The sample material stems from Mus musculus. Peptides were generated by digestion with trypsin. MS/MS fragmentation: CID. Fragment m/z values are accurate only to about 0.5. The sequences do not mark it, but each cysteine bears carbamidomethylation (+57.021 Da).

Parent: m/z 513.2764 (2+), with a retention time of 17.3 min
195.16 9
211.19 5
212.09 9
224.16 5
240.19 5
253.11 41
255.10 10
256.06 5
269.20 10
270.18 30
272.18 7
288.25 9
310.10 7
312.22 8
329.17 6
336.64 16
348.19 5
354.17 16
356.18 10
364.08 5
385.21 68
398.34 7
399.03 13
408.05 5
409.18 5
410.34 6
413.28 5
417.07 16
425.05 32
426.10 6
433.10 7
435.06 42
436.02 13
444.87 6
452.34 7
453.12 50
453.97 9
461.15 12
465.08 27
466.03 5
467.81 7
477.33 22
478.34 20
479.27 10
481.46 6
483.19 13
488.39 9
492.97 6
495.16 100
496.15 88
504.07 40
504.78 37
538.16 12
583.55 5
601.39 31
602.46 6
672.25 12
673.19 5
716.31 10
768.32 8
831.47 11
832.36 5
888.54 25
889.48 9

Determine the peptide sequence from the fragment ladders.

A neutral mass of 1024.538 Da follows from the precursor at m/z 513.2764 with charge 2+.

Reading the y ions from the C-terminus, with water plus a proton (19.018) as the start:
y ion 240.19: +221.17 = unidentified residues
y ion 354.17: +113.98 = N
y ion 488.39: +134.22 = unidentified residues
y ion 601.39: +113.00 = L/I
y ion 716.31: +114.92 = D
y ion 831.47: +115.16 = D
y ion 888.54: +57.07 = G
What is left from the last y ion to MH+: 137.01 = H

b series, read from the N-terminus, starting from a proton (1.007):
b2 195.16: +194.15 = a gap that could be G + H, or P + P
b3 310.10: +114.94 = D
b4 425.05: +114.95 = D
b5 538.16: +113.11 = L/I
b ion 672.25: +134.09 = unidentified residues
From the last b ion to the whole peptide (MH+ - H2O): 335.28 = unidentified residues

Together the steps give HGDDL{134.09}N{221.17}, with each open stretch written as its mass. L stands for leucine or isoleucine, which have the same mass.

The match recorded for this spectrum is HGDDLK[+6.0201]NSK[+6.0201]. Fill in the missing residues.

- K[+6.0201]: calculated 134.115, observed 134.09
- SK[+6.0201]: calculated 221.147, observed 221.17
Its calculated mass is 1024.534 Da, and the precursor gives 1024.538.

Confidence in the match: 99%
Peak assignments:
504.07: prec-H2O²⁺
425.05: b4
601.39: y5
888.54: y8
336.64: b6²⁺
354.17: y3
538.16: b5
672.25: b6
831.47: y7
716.31: y6
195.16: b2
488.39: y4
889.48: y8 13C
768.32: b7-H2O
310.10: b3
426.10: b4 13C
602.46: y5 13C
444.87: y8²⁺
673.19: b6 13C
832.36: y7 13C
240.19: y2